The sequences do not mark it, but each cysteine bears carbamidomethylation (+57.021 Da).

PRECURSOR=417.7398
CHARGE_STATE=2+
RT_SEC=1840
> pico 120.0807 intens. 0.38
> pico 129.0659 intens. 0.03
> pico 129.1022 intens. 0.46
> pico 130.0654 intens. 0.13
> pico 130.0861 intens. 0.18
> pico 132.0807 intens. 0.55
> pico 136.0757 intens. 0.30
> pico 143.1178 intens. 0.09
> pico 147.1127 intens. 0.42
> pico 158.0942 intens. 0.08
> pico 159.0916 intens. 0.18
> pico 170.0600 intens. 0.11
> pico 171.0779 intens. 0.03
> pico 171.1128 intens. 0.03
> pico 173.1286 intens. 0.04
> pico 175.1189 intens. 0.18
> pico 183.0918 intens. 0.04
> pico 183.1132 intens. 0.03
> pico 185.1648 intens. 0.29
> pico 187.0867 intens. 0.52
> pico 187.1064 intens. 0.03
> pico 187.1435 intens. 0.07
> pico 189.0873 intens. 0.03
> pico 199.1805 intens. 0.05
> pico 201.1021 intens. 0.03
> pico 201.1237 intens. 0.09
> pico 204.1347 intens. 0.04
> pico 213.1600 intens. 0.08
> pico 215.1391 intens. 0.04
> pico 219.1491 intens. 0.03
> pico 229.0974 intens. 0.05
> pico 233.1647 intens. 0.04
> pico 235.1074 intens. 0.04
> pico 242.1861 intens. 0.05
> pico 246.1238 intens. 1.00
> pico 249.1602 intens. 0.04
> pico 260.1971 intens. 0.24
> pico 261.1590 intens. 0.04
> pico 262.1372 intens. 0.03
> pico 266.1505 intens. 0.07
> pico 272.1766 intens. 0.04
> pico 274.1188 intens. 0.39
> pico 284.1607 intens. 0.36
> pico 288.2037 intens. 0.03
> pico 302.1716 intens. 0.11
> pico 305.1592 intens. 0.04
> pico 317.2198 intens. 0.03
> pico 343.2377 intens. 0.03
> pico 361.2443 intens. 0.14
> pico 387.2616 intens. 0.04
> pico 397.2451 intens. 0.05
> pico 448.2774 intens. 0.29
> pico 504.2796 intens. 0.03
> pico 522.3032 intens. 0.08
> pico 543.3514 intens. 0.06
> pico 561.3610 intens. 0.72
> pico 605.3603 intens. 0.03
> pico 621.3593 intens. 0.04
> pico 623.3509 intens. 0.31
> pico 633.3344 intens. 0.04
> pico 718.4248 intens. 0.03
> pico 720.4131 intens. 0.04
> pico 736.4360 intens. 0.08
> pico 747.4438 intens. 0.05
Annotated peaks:
147.1127 → y1 +K
260.1971 → y2 +L
361.2443 → y3 +T
448.2774 → y4 +S
561.3610 → y5 +L
747.4438 → y6 +W
274.1188 → b2 +SW
129.1022 → y1-H2O
130.0861 → y1-NH3
242.1861 → y2-H2O
343.2377 → y3-H2O
543.3514 → y5-H2O
272.1766 → y5-H2O++
246.1238 → a2
171.0779 → internal ST-H2O
173.1286 → internal LS-CO
183.1132 → internal LS-H2O
187.1435 → internal TL-CO
189.0873 → internal ST
201.1237 → internal LS
215.1391 → internal TL
284.1607 → internal LST-H2O
302.1716 → internal LST
159.0916 → imm W
Best match: SWLSTLK, probability 99%
PTMs: none; Elemental formula: C39H63N9O11; Precursor mass error: +0.4 ppm; Explained intensity: 55%

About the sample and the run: Proteins were subjected to digestion with trypsin. Acquisition details: instrument Q Exactive HF, fragmentation HCD.